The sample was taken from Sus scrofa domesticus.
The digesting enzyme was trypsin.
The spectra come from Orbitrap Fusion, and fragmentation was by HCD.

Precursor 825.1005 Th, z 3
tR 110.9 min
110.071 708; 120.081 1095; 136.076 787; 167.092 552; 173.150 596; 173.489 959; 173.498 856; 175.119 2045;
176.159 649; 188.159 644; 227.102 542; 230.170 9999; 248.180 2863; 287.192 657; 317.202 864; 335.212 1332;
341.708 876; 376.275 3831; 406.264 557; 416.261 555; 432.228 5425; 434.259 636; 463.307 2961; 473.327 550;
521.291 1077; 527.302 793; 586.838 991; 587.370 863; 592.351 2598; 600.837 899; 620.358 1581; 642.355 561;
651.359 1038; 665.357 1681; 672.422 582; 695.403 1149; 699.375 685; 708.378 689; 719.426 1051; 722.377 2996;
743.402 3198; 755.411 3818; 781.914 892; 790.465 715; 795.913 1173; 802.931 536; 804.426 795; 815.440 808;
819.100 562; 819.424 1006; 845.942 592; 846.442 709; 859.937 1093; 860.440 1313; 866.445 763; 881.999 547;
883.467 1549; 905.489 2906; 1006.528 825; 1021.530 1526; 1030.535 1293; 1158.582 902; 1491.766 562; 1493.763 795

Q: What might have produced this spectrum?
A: [TMT6plex]-SDK[TMT6plex]YTFENFQYESK[TMT6plex]
Posterior probability: 0.99

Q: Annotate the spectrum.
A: imm F 120.081; imm Y 136.076; whole tag 230.170; b1 317.202; y1 376.275; b2 432.228; y2 463.307; b5 2+ 527.302; y3 592.351; b6 2+ 600.837; b7 2+ 665.357; b8 2+ 722.377; y4 755.411; b9 2+ 795.913; precursor-H2O 3+ 819.100; precursor-NH3 3+ 819.424; b10 2+ 859.937; b10 2+ M+1 860.440; y5-NH3 866.445; y5 883.467; y12 2+ 1021.530; y6 1030.535
Likely co-fragmented peptide: [TMT6plex]-GFSVVADTPELQR/2 at m/z 824.45, with y1 175.119; y3 416.261; b2 434.259; b3 521.291; b4 620.358; y5 642.355; b5 719.426; y6 743.402; b6 790.465; b7 905.489